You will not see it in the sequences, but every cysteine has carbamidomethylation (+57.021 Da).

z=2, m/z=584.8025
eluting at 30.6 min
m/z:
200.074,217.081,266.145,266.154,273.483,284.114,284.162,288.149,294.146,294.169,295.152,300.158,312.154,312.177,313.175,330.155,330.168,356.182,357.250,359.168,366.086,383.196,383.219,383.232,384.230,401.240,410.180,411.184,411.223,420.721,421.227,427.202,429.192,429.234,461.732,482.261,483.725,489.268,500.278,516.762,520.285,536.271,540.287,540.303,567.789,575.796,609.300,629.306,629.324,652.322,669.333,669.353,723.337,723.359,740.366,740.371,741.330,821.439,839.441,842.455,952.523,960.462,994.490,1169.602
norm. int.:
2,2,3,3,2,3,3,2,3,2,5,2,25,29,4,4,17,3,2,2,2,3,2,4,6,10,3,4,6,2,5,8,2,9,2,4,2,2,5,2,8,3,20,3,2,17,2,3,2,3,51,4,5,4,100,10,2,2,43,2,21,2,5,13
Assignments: [(312.177, "y2 +HR"), (427.202, "y3 +D"), (540.287, "y4 +L"), (669.333, "y5 +E"), (740.366, "y6 +A"), (839.441, "y7 +V"), (952.523, "y8 +L"), (520.285, "y9++ +S"), (217.081, "b2 +ES"), (330.168, "b3 +L"), (429.234, "b4 +V"), (500.278, "b5 +A"), (629.306, "b6 +E"), (994.490, "b9 +LDH"), (294.169, "y2-H2O"), (295.152, "y2-NH3"), (410.180, "y3-NH3"), (723.337, "y6-NH3"), (821.439, "y7-H2O"), (312.154, "b3-H2O"), (411.223, "b4-H2O"), (482.261, "b5-H2O"), (401.240, "a4"), (575.796, "prec-H2O++"), (300.158, "internal-VAE")]
Matches:
1) ESLVAELDHR [0.99]
Molecular formula: C49H81N15O18 | Monoisotopic mass: 1167.5884 Da | Error: +1.7 ppm | Share of listed intensity explained: 76% | Cleavages seen: 9 of 9 | Taxon: Caulobacter vibrioides | Precursor neutral mass: 1167.590 Da | Residues whose order the peaks leave open: none

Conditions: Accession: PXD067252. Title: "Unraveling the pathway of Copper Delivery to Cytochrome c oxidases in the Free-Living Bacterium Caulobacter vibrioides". The sample comes from Caulobacter vibrioides NA1000. Conditions of this sample: strain: NA1000; material: whole cells. The digestion used trypsin. Instrument = timsTOF Pro.